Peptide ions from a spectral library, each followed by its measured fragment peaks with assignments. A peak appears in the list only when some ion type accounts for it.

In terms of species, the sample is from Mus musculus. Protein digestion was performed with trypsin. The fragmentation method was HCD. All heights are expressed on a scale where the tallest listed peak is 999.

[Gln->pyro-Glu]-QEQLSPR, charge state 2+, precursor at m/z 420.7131
60.045	31	Imm-S
70.066	180	Imm-P
84.045	207	a1
86.097	386	Imm-L/I
101.071	397	Imm-Q
102.055	81	Imm-E
158.093	36	y1-NH3
175.119	328	y1
201.123	64	LS internal
213.087	120	a2
240.098	50	EQ-H2O internal
241.082	262	b2
255.145	51	y2-NH3
258.109	84	EQ internal
272.171	534	y2
291.671	228	y5-H2O^2+
341.146	65	a3
351.130	49	b3-H2O
359.203	999	y3
369.140	664	b3
454.277	46	y4-H2O
472.287	360	y4
583.319	77	y5-NH3
600.346	60	y5
Match confidence: 99%

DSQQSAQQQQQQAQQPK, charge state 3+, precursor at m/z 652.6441
147.113	148	y1
175.071	167	a2
185.056	123	b2-H2O
203.066	121	b2
244.166	999	y2
313.114	290	b3-H2O
328.162	165	AQQ internal
331.124	188	b3
354.214	117	y3-H2O
355.197	220	y3-NH3
372.224	257	y3
385.183	158	QQQ internal
415.194	155	QQSA internal
459.184	248	b4
500.283	216	y4
546.215	179	b5
571.320	619	y5
599.241	209	b6-H2O
682.353	205	y6-NH3
699.378	632	y6
745.311	134	b7
810.412	281	y7-NH3
827.437	591	y7
938.471	227	y8-NH3
955.496	450	y8
1066.532	149	y9-NH3
1083.552	222	y9
Match confidence: 99%

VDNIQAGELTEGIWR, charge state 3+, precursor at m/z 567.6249
159.092	162	Imm-W
175.119	208	y1
187.071	139	GE internal
187.107	108	a2
215.102	127	b2
215.139	98	LT internal
230.077	79	DN internal
231.097	78	TE internal
258.108	111	AGE internal
329.146	260	b3
343.161	79	DNI internal
344.171	85	y2-NH3
361.198	260	y2
414.235	140	a4
442.227	84	b4
474.282	109	y3
531.304	999	y4
553.262	91	b5-NH3
570.287	128	b5
642.331	108	y5-H2O
660.346	799	y5
761.394	845	y6
810.361	158	b8-NH3
827.390	211	b8
874.479	200	y7
1003.523	77	y8
1042.527	100	y9-H2O
1060.540	99	y9
1131.578	81	y10
Match confidence: 99%